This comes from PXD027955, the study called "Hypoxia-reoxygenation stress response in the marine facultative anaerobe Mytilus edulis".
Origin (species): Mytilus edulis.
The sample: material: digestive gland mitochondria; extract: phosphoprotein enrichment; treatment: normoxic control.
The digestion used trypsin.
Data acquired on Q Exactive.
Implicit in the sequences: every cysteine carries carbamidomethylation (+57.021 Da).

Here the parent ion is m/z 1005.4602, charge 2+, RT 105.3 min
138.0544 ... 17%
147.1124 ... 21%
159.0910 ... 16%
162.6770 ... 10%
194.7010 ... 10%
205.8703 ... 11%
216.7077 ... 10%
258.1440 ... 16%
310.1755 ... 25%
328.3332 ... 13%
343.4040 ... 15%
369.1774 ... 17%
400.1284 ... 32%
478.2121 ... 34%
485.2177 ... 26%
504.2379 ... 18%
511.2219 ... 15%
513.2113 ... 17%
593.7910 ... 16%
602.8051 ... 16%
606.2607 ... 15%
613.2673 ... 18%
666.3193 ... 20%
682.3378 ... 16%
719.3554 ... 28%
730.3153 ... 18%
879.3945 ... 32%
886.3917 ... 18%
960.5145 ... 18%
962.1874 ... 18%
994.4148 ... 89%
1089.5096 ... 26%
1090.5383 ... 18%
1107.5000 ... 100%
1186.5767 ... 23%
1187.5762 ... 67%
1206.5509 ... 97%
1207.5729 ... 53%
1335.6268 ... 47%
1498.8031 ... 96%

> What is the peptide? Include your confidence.
IADNNFEVIDCLQSDEK
Assignment confidence: 0.99
Alternatives: none

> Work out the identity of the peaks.
y1	147.1124
y4	478.2121
y6	719.3554
y7	879.3945
y8	994.4148
y9	1107.5000
y10	1206.5509
y11	1335.6268
y2-H2O	258.1440
b5-NH3	511.2219
b8-NH3	886.3917